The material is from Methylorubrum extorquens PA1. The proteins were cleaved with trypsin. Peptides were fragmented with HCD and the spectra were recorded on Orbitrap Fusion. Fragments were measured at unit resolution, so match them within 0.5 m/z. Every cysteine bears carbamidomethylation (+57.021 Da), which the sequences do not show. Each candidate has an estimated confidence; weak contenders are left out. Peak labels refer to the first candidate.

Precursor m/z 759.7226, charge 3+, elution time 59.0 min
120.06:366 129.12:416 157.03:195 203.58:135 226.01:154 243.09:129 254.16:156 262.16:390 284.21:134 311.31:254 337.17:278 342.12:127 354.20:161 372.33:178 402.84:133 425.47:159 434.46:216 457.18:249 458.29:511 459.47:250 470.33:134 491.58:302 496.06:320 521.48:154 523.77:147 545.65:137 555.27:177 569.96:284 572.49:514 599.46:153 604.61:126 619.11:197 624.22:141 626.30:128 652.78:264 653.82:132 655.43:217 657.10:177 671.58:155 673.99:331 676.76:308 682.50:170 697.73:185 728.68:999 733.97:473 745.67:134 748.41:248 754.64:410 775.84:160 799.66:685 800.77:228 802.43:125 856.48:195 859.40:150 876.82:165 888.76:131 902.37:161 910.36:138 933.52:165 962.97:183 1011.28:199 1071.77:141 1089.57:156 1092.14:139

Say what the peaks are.
262.16 y2 +DK; 458.29 y4 +PV; 572.49 y5 +N; 671.58 y6 +V; 728.68 y7 +G; 799.66 y8 +A; 521.48 y10²⁺ +NQ; 157.03 b2 +GV; 372.33 b4 +SK; 655.43 b7 +PVS; 802.43 b8 +F; 1089.57 b11 +DAT; 545.65 b11²⁺; 619.11 b12²⁺ +F; 775.84 b15²⁺ +NQA; 129.12 a2 or y1-H2O; 120.06 immonium F; 800.77 y8 M+1

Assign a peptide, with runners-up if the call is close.
GVSKPVSFDATFNQAGVNPVDK (high)

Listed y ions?
y2, y4, y5, y6, y7, y8 and y10.

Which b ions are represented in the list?
b2, b4, b7, b8, b11, b12 and b15.